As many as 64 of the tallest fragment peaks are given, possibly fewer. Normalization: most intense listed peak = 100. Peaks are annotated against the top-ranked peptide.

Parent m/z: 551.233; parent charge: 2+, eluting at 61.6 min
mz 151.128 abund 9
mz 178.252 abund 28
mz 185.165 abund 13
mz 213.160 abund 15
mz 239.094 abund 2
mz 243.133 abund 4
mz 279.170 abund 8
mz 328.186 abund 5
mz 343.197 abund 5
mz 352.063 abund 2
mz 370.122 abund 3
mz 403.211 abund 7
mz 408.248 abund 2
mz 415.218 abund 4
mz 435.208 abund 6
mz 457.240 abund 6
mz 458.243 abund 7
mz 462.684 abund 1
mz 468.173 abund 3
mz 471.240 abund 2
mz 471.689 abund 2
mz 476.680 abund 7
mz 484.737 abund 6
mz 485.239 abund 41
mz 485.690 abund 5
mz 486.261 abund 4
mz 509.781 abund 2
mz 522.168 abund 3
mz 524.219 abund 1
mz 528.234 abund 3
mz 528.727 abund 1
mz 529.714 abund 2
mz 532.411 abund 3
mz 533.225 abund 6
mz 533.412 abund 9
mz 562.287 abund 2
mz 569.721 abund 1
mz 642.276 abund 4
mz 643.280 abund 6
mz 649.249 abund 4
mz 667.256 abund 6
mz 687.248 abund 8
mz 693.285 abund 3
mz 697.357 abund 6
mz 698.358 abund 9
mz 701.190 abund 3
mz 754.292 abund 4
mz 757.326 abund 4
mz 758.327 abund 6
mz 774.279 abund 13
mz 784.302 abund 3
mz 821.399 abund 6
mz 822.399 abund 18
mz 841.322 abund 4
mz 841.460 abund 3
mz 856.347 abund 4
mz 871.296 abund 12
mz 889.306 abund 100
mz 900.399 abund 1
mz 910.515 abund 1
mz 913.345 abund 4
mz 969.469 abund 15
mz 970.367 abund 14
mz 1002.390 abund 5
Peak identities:
774.279 → y6
889.306 → y7
1002.390 → y8
213.160 → b2
328.186 → b3
871.296 → y7-H2O
185.165 → a2
Peptide candidates:
* VLDQFM[+15.9949]DSM: 50%

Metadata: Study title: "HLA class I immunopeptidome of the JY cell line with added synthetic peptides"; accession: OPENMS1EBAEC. The sample is from Homo sapiens. Recorded for this sample: strain: JY cell line. The spectra come from peptides that were not subjected to protease digestion. Fragmented using CID.